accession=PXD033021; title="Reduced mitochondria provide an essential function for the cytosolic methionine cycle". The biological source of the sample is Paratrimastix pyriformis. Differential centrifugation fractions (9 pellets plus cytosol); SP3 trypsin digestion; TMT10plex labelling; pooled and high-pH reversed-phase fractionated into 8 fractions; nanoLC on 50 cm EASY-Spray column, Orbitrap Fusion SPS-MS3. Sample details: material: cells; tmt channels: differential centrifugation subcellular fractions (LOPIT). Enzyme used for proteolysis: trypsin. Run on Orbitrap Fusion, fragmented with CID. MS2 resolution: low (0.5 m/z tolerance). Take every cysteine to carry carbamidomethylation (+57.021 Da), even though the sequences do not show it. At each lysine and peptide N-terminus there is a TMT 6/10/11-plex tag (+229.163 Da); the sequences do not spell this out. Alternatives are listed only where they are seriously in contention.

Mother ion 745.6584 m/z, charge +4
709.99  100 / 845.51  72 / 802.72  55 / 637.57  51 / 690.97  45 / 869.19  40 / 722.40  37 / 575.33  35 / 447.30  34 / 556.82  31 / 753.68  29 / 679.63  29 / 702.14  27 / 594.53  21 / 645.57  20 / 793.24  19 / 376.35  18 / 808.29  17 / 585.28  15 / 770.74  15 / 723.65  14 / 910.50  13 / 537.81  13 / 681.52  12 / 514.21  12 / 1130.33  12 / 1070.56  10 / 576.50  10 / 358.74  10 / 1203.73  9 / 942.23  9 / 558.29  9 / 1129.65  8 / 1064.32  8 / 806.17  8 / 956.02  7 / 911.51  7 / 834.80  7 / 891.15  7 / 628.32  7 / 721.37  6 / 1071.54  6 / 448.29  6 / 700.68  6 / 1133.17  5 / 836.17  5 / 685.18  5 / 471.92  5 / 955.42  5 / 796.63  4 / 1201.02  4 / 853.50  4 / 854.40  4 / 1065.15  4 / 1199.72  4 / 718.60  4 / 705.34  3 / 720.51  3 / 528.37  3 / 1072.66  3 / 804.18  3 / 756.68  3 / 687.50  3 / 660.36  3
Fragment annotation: b2^2 358.74, y1 376.35, y2 447.30, y2 isotope 448.29, b4^2 471.92, b5^2 528.37, b10^3 537.81, b11^3 556.82, y3-17 or y13-18^3 558.29, y3 575.33, y3 isotope 576.50, b12^3 594.53, b13^3 637.57, b7^2 645.57, b14^3 690.97, b8^2 702.14, b15^3 709.99, y4 722.40, b16^3 753.68, b9^2 770.74, b17^3 802.72, b10^2 806.17, b18^3 or y13^2 845.51, y5 853.50, b19^3 869.19, b12^2 891.15, y6 910.50, y6 isotope 911.51, y7 1070.56, y7 isotope 1071.54, b16^2 1129.65
Plausible peptides:
#1 KEPEIYAIHAGLECGMFQAK (prob. 99%)
Mods: only the fixed ones | Formula: C126[13C]12H218N29[15N]3O36S2 | Precursor error: +2.6 ppm | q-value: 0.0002 | From protein: Aminoacyl-histidine dipeptidase (PAPYR_4967, A0ABQ8UIW2) | Residues: 435-454 | Species: Paratrimastix pyriformis | Precursor neutral mass: 2978.604 Da | Order taken from the database: K1-E2, P3-E4, Y6-A7